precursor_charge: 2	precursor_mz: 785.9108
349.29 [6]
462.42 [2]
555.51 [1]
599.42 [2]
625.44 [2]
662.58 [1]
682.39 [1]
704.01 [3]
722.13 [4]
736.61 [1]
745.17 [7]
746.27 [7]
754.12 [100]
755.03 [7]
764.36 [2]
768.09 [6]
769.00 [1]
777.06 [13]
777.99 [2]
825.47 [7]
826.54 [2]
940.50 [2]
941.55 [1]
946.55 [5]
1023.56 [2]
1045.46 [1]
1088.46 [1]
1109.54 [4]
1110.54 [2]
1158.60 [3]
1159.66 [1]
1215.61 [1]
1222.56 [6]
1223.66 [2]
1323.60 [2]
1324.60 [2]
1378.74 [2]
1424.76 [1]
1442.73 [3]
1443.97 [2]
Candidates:
- KGGLQM(ox)DSLYITTK (prob. 0.99)
Precursor error: -0.1 ppm
Matched intensity: 31%
Cleavages seen: 7 of 13
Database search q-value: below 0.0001
Measured neutral mass: 1569.807 Da
Order not shown by the fragments: G2-M6, S8-L9, T13-K14
Peak annotations: 349.29 is y3; 625.44 is y5; 722.13 is y13++; 746.27 is b7; 777.06 is prec-H2O++; 825.47 is y7; 826.54 is y7 13C; 940.50 is y8; 941.55 is y8 13C; 946.55 is b9; 1109.54 is b10; 1110.54 is b10 13C; 1222.56 is b11; 1223.66 is b11 13C; 1323.60 is b12; 1324.60 is b12 13C; 1442.73 is y13

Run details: Organisms in this study: Bathymodiolus thermophilus and Bathymodiolus azoricus. Experimental condition: material: gill tissue. Digestion enzyme: trypsin. Expect fragment mass errors of up to 0.5 m/z.